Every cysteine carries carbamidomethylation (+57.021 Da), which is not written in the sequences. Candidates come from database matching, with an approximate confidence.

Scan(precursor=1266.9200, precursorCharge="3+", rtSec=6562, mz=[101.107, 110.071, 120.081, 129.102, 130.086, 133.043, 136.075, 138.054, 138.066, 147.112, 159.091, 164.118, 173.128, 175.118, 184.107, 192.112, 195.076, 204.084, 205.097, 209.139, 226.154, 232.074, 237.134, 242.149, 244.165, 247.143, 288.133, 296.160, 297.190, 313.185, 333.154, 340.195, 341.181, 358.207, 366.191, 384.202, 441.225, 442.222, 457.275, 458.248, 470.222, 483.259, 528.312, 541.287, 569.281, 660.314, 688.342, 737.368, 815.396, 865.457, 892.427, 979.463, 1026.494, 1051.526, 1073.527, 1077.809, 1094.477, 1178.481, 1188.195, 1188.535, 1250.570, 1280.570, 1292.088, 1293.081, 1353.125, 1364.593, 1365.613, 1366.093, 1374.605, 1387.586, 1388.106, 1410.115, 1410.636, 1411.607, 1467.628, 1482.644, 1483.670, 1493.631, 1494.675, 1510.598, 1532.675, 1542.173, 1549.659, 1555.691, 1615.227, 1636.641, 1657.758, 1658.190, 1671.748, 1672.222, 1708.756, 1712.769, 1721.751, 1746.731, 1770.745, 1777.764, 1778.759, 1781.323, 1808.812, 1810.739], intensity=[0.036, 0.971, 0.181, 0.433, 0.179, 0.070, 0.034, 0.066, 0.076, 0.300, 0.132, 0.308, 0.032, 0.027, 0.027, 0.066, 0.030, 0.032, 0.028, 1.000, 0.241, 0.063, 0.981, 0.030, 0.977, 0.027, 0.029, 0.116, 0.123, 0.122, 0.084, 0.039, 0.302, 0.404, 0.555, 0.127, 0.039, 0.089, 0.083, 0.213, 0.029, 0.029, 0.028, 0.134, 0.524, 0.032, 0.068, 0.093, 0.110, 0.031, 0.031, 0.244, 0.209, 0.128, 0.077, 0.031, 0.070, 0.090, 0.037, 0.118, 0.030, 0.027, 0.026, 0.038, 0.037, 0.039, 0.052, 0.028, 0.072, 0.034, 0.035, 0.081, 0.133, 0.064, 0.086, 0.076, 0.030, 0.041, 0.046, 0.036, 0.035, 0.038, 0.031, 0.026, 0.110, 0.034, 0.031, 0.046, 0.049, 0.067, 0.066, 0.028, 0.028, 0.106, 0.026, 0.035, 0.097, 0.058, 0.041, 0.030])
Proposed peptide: HVFGQPAKADQCYEDVRVSQTTWDSGFCAVNPK as its M+1 isotope, 60%; HVFGQPAKADQ(+0.98)CYEDVRVSQTTWDSGFCAVNPK, 25%; HVFGQPAKADQCYEDVRVSQ(+0.98)TTWDSGFCAVNPK, 5%
Protein match: Coronin-1A (CORO1A, P31146); Species: Homo sapiens; Measured neutral mass: 3797.738 Da (M+1 peak)
Matched peaks, assuming the first:
imm K: 101.11
imm H: 110.07
imm F: 120.08
y1-H2O: 129.10
y1-NH3: 130.09
imm C(cam): 133.04
imm Y: 136.08
y1: 147.11
imm W: 159.09
int. FG: 205.10
a2: 209.14
y2-H2O: 226.15
int. CA: 232.07
b2: 237.13
y2: 244.17
int. VF: 247.14
int. TW: 288.13
int. PAK: 297.19
int. FGQ: 333.15
y3-H2O: 340.20
y3-NH3: 341.18
y3: 358.21
b3-H2O: 366.19
b3: 384.20
b4: 441.23
y4: 457.28
y5: 528.31
a5: 541.29
b5: 569.28
y6: 688.34
b7: 737.37
b8: 865.46
y8: 892.43
y9: 979.46
y18++: 1026.49
b10: 1051.53
y10: 1094.48
b22-H2O++: 1250.57
y11: 1280.57
y12-NH3: 1364.59
y23-NH3++: 1365.61
y13: 1482.64
b27++: 1555.69
y28++: 1615.23
b15: 1746.73
b31++: 1777.76
y31++: 1781.32

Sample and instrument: The sample is from Homo sapiens. Experimental condition: material: peripheral blood mononuclear cells; treatment: inflammatory stimulation plus dexamethasone; extract: nuclear proteins; method: Q Exactive LC-MS/MS. Enzymatic digestion was performed using trypsin. Ion dissociation was performed by HCD.